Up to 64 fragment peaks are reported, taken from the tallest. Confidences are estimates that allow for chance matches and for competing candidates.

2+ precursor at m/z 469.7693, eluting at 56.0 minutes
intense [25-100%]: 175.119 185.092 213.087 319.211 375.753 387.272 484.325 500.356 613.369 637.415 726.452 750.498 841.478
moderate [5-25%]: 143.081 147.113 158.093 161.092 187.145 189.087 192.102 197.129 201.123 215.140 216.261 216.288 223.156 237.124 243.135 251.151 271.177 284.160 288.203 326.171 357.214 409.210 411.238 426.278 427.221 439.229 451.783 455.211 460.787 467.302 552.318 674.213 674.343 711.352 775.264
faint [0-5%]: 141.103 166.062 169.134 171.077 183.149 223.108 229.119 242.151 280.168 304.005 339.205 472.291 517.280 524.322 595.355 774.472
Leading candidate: PDLEPVLR (very strong)
Mods: none
Elemental formula: C42H71N11O13
Monoisotopic mass: 937.5233 Da
Intensity explained: 48%
Cleavages seen: 7 of 7
Termini: one end was not made by the enzyme
Order not shown by the fragments: none
Fragment assignments:
158.093  y1-NH3
169.134  internal PV-CO
175.119  y1
185.092  a2
197.129  internal PV
201.123  internal DL-CO
213.087  b2
215.140  internal LE-CO
229.119  internal DL
243.135  internal LE
271.177  y2-NH3
288.203  y2
326.171  b3
387.272  y3
427.221  a4
455.211  b4
467.302  y4-NH3
484.325  y4
595.355  y5-H2O
613.369  y5
726.452  y6
841.478  y7

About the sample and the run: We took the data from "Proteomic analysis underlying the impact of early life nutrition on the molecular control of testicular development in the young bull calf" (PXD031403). The sample under study is from Bos taurus. The sample: material: testes parenchyma. Digestion protease: trypsin. Measured on Q Exactive (HCD).